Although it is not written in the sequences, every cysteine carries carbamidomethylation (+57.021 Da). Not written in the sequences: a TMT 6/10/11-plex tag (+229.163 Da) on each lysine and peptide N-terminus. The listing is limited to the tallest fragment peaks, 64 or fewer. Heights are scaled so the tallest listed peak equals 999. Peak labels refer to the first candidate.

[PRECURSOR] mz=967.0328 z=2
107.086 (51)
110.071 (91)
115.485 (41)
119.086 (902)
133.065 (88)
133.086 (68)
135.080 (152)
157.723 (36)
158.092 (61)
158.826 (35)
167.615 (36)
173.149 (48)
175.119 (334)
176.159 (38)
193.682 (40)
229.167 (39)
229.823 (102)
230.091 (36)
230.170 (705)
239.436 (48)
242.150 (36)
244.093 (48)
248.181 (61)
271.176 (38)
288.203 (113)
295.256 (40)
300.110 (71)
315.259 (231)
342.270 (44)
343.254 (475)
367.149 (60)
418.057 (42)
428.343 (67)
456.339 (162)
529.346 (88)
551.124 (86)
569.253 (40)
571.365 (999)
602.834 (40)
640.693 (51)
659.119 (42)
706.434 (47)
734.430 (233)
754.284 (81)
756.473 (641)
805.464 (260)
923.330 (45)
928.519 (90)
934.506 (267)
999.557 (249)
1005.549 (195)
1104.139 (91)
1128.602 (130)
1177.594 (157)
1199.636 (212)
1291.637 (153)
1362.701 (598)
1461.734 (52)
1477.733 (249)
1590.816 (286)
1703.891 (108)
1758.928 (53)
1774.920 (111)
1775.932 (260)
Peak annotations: 175.119 [y1 +R]; 288.203 [y2 +L]; 529.346 [y5 +GAL]; 756.473 [y7 +NI]; 928.519 [y9 +GD]; 999.557 [y10 +A]; 1128.602 [y11 +E]; 1199.636 [y12 +A]; 1362.701 [y13 +Y]; 1477.733 [y14 +D]; 1590.816 [y15 +L]; 343.254 [b1 +L]; 456.339 [b2 +L]; 571.365 [b3 +D]; 734.430 [b4 +Y]; 805.464 [b5 +A]; 934.506 [b6 +E]; 1005.549 [b7 +A]; 1177.594 [b9 +GD]; 1291.637 [b10 +N]; 1461.734 [b12 +IG]; 158.092 [y1-NH3]; 271.176 [y2-NH3]; 315.259 [a1]; 428.343 [a2]; 706.434 [a4]; 242.150 [int. IGA]; 244.093 [int. AGD]; 230.170 [whole tag]
Putative peptide: LLDYAEAGDNIGALLR (99%)
Modified residues: only the fixed ones | Calculated mass: 1932.0519 Da | Precursor mass error: -0.5 ppm | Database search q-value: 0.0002 | Protein match: Elongation factor Tu (tuf, P64028) | Protein positions: 265-280 | Species: Staphylococcus aureus | Precursor neutral mass: 1932.051 Da

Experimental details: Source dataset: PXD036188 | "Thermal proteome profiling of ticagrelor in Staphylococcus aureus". The specimen is from Staphylococcus aureus. Sample details: tmt mix: ticagrelor doses and temperatures (2D thermal proteome profiling). The digesting enzyme was trypsin. Instrument used: Q Exactive.